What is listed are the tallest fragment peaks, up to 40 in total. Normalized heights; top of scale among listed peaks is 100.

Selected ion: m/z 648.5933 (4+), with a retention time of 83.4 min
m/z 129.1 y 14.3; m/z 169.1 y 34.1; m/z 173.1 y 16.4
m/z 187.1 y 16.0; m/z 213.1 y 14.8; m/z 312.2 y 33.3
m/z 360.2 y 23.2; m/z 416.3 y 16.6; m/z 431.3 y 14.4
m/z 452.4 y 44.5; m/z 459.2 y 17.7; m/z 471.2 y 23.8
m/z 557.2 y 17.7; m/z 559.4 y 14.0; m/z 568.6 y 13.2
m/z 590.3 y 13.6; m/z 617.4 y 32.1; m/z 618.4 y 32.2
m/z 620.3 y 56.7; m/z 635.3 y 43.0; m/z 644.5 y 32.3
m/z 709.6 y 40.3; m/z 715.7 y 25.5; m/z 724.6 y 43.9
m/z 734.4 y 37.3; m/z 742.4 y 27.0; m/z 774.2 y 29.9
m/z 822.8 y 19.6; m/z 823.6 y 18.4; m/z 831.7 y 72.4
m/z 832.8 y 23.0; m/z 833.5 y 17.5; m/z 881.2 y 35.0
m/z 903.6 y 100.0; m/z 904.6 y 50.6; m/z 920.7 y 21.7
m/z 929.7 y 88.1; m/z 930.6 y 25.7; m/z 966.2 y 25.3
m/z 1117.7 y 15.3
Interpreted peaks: 187.1 is b3²⁺; 416.3 is y3; 452.4 is y7²⁺; 471.2 is b4-NH3; 559.4 is y9²⁺; 620.3 is y16³⁺; 635.3 is b5; 644.5 is prec-H2O⁴⁺; 724.6 is y12²⁺; 734.4 is b6; 774.2 is y13²⁺; 831.7 is y14²⁺; 881.2 is y15²⁺; 903.6 is y7; 904.6 is y7+i; 920.7 is y16-H2O²⁺; 929.7 is y16²⁺; 1117.7 is y9
Sequence: QFPDFVPVDVNTDTIPFKDKIR
Chance of being right: 0.90
Mods: none; Formula: C120H183N29O35; Precursor mass error: +0.4 ppm; Intensity explained: 60%; Species: Homo sapiens; Order taken from the database: Q1-P3, D4-F5, N11-D13, T14-I15, P16-D19, K20-R22

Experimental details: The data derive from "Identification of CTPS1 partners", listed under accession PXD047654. The sample originates from Homo sapiens. The study asks which proteins associate with the CTP synthetase CTPS1. GFP-tagged CTPS1 or GFP alone was stably expressed in CTPS1-knockout HEK293T cells and pulled down with anti-GFP beads for interactor identification by LC-MS/MS, with four independent samples per bait. Experimental condition: strain: HEK293T; material: cells; extract: GFP-Trap immunoprecipitate, on-bead tryptic digest. For digestion, trypsin was used. How were the spectra acquired? On Orbitrap Fusion, using HCD. Fragment tolerance: 0.5 m/z.